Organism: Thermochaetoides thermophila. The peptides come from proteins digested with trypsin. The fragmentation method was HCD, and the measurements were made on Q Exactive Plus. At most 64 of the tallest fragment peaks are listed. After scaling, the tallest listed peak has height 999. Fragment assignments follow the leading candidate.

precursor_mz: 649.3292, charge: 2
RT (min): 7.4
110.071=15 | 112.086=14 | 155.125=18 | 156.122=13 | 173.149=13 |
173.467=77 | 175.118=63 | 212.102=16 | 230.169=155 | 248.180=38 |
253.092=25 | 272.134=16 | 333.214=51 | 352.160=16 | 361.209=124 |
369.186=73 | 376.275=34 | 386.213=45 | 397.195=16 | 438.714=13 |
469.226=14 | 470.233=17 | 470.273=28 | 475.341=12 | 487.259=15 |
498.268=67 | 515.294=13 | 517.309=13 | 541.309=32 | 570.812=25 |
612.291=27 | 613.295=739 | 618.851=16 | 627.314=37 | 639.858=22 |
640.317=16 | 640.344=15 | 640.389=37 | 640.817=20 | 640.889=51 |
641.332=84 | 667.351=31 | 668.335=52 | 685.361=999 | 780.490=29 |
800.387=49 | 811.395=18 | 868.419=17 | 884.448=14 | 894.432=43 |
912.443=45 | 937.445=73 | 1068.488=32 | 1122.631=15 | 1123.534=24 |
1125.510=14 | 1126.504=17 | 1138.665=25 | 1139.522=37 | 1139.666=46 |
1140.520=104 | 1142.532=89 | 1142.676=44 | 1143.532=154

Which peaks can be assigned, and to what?
175.118 y1, 386.213 y3, 487.259 y4, 685.361 y6, 800.387 y7, 937.445 y8, 469.226 y8++, 361.209 b1, 498.268 b2, 613.295 b3, 811.395 b5, 912.443 b6, 1123.534 b8, 272.134 y2-NH3, 369.186 y3-NH3, 470.233 y4-NH3, 667.351 y6-H2O, 668.335 y6-NH3, 397.195 b5-H2O++, 894.432 b6-H2O, 333.214 a1, 470.273 a2, 884.448 a6, 640.317 prec-H2O++, 640.817 prec-NH3++, 212.102 int(PN), 253.092 int(HD), 110.071 H immonium, 112.086 R-NH3 immonium, 230.169 intact tag

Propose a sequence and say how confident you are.
(tmt)-MHDPTTPNR 99%

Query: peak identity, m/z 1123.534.
m/z 1123.534 is b8: the first 8 residues (MHDPTTPN), charge 1+.

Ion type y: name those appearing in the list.
y1, y3, y4, y6, y7 and y8.

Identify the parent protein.
peptide-methionine (S)-S-oxide reductase (CTHT_0074160, G0SI17, Chaetomium thermophilum), residues 91 to 99.